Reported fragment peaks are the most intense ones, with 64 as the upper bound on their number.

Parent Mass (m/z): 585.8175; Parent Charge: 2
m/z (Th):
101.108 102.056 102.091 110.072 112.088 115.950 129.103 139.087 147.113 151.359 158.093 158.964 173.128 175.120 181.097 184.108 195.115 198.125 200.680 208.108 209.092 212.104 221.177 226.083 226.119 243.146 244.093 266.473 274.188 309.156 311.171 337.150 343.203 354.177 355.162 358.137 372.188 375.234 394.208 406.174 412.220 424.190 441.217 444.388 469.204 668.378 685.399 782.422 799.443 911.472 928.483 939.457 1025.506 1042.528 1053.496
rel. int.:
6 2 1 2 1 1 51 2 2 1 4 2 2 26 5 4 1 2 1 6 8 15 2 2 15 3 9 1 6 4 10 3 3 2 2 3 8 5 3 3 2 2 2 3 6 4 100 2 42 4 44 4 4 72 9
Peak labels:
175.120 y1 +R
274.188 y2 +V
375.234 y3 +T
685.399 y6 +PNV
343.203 y6^2
799.443 y7 +N
928.483 y8 +E
1042.528 y9 +N
243.146 b2 +KN
372.188 b3 +E
158.093 y1-17
668.378 y6-17
782.422 y7-17
1025.506 y9-17
226.119 b2-17
354.177 b3-18
355.162 b3-17
469.204 b4-17
101.108 a1
184.108 internal-NP-28
212.104 internal-NP
226.083 internal-NE-18
244.093 internal-NE
311.171 internal-PNV
358.137 internal-NEN
412.220 internal-PNVT
102.056 E immonium
112.088 R-17 immonium
Sequences that fit:
1. KNENPNVTVR: confident, 99%
Mods: none; Chemical formula: C48H83N17O17; Precursor mass error: +4.4 ppm; Matched intensity: 76%; Bonds covered: 7 of 9; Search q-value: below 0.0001; Protein: BIG2 domain-containing protein (HMPREF9195_00010, A0AA87TFW0); Protein positions: 485-494; Residues whose order the peaks leave open: P5-V7

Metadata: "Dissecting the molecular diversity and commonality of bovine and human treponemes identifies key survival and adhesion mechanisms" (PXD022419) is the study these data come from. Conditions of this sample: material: cell pellet. The proteins underwent trypsin digestion. Acquisition instrument: Q Exactive.